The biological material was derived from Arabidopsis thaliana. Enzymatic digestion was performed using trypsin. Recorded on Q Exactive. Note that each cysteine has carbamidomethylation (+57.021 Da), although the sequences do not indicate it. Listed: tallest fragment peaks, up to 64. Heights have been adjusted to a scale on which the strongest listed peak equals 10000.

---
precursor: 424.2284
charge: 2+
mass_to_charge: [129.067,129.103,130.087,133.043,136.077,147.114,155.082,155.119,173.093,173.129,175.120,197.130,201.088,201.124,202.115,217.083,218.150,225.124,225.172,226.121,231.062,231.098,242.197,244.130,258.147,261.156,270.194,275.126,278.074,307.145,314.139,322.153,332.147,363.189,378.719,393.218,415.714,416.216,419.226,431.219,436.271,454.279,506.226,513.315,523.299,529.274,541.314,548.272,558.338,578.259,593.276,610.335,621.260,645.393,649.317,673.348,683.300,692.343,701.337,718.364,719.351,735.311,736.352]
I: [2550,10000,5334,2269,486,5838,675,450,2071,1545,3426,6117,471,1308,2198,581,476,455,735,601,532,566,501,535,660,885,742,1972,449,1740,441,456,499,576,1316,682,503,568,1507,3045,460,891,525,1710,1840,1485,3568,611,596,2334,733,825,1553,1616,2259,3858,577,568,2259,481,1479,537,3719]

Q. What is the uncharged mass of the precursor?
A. Take the m/z, subtract 1.00728, multiply what remains by 2, and you get 846.442 Da.

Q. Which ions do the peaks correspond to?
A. y_1-H2O 129.103, y_1-NH3 130.087, imm. C(cam) 133.043, y_1 147.114, a_2 242.197, b_2 270.194, y_2 307.145, precursor-NH3++ 415.714, b_4-H2O 436.271, b_4 454.279, a_5 513.315, b_5-H2O 523.299, b_5 541.314, y_5 578.259, y_6-H2O 673.348, b_6 701.337

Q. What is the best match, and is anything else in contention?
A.
  RLPSSCK (good)

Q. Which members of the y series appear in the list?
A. y1, y2 and y5.

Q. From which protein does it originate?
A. Lipoyl-binding domain-containing protein (Q9LW10), residues 195 to 201 (other genes whose proteins hold it: 3).

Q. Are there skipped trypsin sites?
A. 1 skipped, after R1.